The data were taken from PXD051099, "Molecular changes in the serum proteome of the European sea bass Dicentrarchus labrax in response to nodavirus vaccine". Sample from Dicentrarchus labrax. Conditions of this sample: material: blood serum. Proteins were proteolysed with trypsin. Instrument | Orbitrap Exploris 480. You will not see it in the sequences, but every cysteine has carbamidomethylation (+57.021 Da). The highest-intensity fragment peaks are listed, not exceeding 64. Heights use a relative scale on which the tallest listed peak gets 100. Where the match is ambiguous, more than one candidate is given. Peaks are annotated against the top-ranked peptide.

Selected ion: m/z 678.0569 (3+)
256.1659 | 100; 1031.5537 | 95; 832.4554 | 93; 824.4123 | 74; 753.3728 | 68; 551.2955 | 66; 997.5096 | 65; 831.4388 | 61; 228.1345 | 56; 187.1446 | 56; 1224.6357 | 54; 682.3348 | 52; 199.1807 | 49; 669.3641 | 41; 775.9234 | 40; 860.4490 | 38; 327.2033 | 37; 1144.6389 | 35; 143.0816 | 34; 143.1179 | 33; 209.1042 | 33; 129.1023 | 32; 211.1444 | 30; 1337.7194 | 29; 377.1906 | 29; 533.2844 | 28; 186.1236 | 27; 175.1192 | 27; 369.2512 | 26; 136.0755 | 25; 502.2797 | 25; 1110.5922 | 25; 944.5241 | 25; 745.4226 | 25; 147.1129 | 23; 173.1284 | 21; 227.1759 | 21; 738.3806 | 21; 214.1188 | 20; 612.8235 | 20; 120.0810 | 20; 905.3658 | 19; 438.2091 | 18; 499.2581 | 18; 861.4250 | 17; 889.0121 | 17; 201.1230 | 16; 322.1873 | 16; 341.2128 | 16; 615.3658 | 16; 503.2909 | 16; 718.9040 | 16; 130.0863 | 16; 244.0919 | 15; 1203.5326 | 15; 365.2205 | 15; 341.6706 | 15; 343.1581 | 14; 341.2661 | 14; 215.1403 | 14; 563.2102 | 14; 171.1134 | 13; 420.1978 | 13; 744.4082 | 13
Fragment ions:
y1 +R	175.1192
y4 +NTL	503.2909
y6 +EL	745.4226
y7 +D	860.4490
y8 +H	997.5096
y8^2	499.2581
y9 +L	1110.5922
y10 +N	1224.6357
y10^2	612.8235
y11 +I	1337.7194
y11^2	669.3641
y12^2 +V	718.9040
y13^2 +N	775.9234
y14^2 +L	832.4554
y15^2 +I	889.0121
b2 +AA	143.0816
b3 +L	256.1659
b4 +I	369.2512
y3-18^2	186.1236
int LNV	327.2033
Ranked matches:
* AALILNVINLHDELNTLR, probability 0.99
Modified residues: none
Mass error: +0.6 ppm
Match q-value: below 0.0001
Protein: B30.2/SPRY domain-containing protein (si:ch211-14a17.10, A0A8P4GA14)
Neutral mass: 2031.149 Da